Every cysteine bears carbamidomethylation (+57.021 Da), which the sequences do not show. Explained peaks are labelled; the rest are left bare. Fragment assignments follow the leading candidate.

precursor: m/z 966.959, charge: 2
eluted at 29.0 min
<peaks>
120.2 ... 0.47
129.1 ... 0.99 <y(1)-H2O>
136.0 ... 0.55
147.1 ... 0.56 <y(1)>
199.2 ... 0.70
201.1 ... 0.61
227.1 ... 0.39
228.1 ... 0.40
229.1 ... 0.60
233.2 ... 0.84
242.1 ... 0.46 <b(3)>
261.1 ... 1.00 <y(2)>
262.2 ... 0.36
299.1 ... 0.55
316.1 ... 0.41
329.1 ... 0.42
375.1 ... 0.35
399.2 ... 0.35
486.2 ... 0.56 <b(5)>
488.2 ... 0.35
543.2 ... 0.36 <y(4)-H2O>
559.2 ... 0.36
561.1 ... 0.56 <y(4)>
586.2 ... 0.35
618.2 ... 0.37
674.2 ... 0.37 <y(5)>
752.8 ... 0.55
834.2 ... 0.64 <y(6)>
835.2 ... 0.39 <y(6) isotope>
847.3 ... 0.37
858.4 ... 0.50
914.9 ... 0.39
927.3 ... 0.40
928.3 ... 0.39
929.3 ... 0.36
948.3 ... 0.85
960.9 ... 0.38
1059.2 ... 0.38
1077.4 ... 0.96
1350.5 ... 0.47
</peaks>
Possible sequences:
1) GLAEDIENGTVCINWNK (prob. 90%)
Modifications: only the fixed ones | Share of listed intensity explained: 29% | From protein: 116 kDa U5 small nuclear ribonucleoprotein component (Dmel\CG4849, Q9VAX8) | Position in protein: 698-714 | Residues the ladder does not order: G1-A3, E4-D5, I6-V11, N14-W15

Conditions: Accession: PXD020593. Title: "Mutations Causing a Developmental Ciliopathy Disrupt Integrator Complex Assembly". The study's record names Drosophila melanogaster and Homo sapiens. Sample details: strain: S2. For digestion, trypsin was used. Instrument: Orbitrap Fusion. Low-resolution MS/MS; allow 0.5 m/z on fragment masses.